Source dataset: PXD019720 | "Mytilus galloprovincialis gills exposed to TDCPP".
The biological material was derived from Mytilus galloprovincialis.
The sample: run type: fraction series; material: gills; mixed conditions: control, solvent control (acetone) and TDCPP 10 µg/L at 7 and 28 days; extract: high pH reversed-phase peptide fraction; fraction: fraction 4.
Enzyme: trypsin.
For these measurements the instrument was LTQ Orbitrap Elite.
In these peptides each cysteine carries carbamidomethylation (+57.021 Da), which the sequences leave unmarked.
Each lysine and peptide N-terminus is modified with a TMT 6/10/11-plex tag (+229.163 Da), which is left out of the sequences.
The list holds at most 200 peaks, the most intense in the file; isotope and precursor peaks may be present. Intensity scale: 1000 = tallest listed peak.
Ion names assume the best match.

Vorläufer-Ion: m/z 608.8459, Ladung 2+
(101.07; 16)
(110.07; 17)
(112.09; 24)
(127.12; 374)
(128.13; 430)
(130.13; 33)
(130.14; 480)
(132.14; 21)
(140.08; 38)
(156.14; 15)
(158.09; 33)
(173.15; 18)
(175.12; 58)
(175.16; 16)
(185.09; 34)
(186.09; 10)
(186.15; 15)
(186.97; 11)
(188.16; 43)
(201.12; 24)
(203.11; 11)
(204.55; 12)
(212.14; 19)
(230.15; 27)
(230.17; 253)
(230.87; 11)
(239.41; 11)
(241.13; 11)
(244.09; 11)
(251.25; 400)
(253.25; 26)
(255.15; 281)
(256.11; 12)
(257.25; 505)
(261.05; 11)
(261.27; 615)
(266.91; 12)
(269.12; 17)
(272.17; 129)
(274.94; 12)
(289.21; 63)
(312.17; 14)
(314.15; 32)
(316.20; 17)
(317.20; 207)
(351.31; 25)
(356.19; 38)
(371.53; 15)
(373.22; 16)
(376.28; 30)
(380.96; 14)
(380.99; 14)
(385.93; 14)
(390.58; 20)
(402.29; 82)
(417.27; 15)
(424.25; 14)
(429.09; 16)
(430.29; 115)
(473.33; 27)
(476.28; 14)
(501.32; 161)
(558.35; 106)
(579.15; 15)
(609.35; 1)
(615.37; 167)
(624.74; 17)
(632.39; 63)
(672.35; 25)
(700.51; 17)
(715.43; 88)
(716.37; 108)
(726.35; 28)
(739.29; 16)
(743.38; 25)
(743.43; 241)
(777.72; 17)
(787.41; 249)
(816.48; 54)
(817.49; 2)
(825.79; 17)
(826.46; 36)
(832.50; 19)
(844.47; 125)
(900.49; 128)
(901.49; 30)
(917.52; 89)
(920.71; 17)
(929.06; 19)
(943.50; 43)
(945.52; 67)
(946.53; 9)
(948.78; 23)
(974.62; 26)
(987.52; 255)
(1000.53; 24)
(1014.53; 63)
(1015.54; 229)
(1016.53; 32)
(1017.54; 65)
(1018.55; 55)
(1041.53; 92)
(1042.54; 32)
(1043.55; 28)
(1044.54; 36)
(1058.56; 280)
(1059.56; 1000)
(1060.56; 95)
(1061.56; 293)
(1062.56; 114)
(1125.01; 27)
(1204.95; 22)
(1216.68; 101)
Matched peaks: 130.14 reporter, 128.13 reporter, 127.12 reporter, 255.15 y2-17, 230.17 intact tag, 787.41 y8, 743.43 b6, 317.20 b1, 615.37 b5, 501.32 b3, 272.17 y2, 900.49 y9, 844.47 b7, 430.29 b2, 716.37 y7, 558.35 b4, 1216.68 precursor, 917.52 a8, 715.43 a6, 402.29 a2, 945.52 b8, 289.21 a1, 175.12 y1, 816.48 a7, 356.19 y3-17, 826.46 b7-18, 158.09 y1-17, 130.13 reporter, 314.15 int AGGQ, 473.33 a3, 112.09 imm R-17, 101.07 imm Q, 373.22 y3, 186.09 int AGG, 946.53 b8 13C, 817.49 a7 13C
Candidate peptides: {"SIAGGQTTPR": "99%"}
Mods: only the fixed ones | Molecular formula: C48[13C]4H90N15[15N]O17 | Calculated monoisotopic mass: 1215.6774 Da | Error: -0.2 ppm | Matched intensity: 45% | Backbone bonds with an ion: 9 of 9 | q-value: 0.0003 | Observed mass: 1215.677 Da | Order not shown by the fragments: none